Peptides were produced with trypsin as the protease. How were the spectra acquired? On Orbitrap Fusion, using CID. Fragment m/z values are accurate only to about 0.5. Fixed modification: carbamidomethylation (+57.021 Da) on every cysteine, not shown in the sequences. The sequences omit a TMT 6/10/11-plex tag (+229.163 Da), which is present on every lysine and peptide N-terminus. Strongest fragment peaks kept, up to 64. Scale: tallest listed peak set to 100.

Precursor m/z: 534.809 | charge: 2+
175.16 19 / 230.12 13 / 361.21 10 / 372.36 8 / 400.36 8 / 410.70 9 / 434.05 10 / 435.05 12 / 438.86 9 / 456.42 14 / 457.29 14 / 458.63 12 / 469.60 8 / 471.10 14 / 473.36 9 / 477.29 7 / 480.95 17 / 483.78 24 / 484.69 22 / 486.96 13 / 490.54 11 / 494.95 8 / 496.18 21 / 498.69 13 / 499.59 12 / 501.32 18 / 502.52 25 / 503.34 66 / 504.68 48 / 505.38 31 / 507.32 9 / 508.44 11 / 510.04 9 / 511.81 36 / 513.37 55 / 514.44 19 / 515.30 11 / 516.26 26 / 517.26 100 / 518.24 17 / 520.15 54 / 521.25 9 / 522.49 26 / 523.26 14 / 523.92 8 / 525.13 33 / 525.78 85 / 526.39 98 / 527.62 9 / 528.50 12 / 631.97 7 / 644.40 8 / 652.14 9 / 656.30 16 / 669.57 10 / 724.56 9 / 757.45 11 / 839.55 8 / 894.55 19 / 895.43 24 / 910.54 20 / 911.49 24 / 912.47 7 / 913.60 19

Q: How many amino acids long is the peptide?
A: It has 8 residues.

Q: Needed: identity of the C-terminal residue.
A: Arginine, written R.

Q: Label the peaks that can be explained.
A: 175.16 is y1, 372.36 is a2, 400.36 is b2, 457.29 is b3, 525.78 is precursor-H2O^2+, 656.30 is b5, 669.57 is y6, 757.45 is b6, 894.55 is b7

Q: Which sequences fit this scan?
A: GIGQATHR, probable, 95%